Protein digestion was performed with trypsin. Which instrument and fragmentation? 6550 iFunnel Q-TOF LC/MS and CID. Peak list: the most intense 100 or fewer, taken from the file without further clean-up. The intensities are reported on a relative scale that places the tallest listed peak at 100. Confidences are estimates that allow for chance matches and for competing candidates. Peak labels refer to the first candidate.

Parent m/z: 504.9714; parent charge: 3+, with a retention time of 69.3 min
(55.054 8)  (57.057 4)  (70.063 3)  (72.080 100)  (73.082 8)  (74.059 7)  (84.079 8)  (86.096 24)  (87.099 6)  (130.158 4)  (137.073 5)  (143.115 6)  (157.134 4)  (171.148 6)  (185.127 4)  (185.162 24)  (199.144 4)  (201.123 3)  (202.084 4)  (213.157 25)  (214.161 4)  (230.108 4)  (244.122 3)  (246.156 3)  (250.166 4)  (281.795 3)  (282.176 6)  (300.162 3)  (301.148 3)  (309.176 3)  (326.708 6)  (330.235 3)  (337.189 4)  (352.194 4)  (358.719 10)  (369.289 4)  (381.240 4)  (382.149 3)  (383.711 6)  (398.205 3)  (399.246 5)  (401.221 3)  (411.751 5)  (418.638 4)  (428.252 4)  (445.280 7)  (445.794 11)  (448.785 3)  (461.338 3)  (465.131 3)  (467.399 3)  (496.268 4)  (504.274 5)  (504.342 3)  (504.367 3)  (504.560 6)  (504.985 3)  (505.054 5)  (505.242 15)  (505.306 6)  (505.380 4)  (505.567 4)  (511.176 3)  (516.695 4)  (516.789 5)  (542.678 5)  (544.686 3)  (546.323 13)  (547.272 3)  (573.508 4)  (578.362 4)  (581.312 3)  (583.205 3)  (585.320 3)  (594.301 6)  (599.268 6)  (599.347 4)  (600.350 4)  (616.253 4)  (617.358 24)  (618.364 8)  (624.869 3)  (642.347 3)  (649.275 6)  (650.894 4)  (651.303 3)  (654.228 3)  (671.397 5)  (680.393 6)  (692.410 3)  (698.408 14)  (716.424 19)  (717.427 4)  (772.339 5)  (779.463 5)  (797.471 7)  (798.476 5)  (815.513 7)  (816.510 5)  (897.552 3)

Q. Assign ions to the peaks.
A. 72.080 is imm V, 73.082 is imm V 13C, 74.059 is y1 2+, 86.096 is imm L/I, 87.099 is imm L/I 13C, 157.134 is internal-LA-CO, 171.148 is internal-VV-CO, 185.127 is internal-LA, 185.162 is a2, 199.144 is internal-VV, 201.123 is y2-NH3, 213.157 is b2, 214.161 is b2 13C, 301.148 is internal-ATGA, 358.719 is y8 2+, 399.246 is y9-H2O 2+, 428.252 is y5-NH3, 445.280 is y5, 448.785 is y10-H2O 2+, 546.323 is y6, 585.320 is y13-H2O 2+, 599.347 is b6, 617.358 is y7, 618.364 is y7 13C, 680.393 is b7-H2O, 698.408 is b7, 716.424 is y8, 717.427 is y8 13C, 779.463 is b8-H2O, 797.471 is b8, 798.476 is b8 13C, 815.513 is y9, 816.510 is y9 13C, 897.552 is y10-NH3

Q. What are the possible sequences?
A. LVLADSVVVATGAVAK
How sure: near certain, 99%
Competing matches: nothing close

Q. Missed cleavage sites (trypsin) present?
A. There are none.

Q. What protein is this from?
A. Thioredoxin reductase 2 (L484_007054, W9RKP0, Morus notabilis), residues 159 to 174.

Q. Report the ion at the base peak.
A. What appears at m/z 72.080 is imm V, namely the immonium ion of valine.